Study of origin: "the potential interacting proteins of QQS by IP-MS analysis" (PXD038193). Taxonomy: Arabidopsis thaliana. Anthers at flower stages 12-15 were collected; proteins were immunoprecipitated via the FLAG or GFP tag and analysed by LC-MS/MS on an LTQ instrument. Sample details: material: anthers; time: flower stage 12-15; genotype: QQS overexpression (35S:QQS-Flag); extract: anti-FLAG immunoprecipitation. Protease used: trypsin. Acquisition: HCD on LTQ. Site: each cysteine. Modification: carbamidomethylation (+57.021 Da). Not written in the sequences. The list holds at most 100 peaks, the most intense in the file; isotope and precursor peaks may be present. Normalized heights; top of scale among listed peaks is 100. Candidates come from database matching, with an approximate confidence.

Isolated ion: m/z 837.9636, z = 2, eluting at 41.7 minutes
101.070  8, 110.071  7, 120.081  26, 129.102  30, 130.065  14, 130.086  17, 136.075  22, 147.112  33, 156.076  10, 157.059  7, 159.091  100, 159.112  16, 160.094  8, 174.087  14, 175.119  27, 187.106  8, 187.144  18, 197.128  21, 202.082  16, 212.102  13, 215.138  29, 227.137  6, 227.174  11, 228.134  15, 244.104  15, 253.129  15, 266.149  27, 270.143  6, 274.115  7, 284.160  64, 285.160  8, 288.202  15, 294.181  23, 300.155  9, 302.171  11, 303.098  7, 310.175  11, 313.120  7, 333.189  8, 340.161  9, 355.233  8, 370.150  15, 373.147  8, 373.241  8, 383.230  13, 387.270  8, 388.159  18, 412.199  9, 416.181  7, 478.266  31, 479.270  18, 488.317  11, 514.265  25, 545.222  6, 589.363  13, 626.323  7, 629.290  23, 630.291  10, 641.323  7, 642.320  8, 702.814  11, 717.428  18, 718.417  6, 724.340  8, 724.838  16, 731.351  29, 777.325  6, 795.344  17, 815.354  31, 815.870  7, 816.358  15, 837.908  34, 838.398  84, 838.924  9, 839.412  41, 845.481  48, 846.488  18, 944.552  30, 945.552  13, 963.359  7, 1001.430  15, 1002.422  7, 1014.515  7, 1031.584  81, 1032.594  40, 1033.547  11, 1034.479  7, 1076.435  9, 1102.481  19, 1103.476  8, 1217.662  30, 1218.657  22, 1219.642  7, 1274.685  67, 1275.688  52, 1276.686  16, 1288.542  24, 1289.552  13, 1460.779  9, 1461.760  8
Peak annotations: 175.119 is y1 | 288.202 is y2 | 387.270 is y3 | 488.317 is y4 | 589.363 is y5 | 717.428 is y6 | 845.481 is y7 | 944.552 is y8 | 1031.584 is y9 | 1217.662 is y10 | 1274.685 is y11 | 1460.779 is y13 | 215.138 is b2 | 302.171 is b3 | 197.128 is b2-18 | 284.160 is b3-18 | 383.230 is b4-18 | 626.323 is b6-18 | 187.144 is a2 | 159.112 is int(SV-28) | 187.106 is int(SV) | 228.134 is int(VQ) | 101.070 is immonium Q | 159.091 is immonium W | 160.094 is immonium W isotope | 846.488 is y7 isotope | 945.552 is y8 isotope | 1032.594 is y9 isotope | 1218.657 is y10 isotope | 1275.688 is y11 isotope | 1276.686 is y11 2nd isotope
Top hit: LTSVGWSVQQTTVLR
ID confidence: firm, 99%
Modifications: none; Chemical formula: C74H123N21O23; Calculated mass: 1673.9101 Da; Precursor error: +1.5 ppm; Share of listed intensity explained: 45%; Cleavages seen: 13 of 14; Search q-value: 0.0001; Observed mass: 1673.913 Da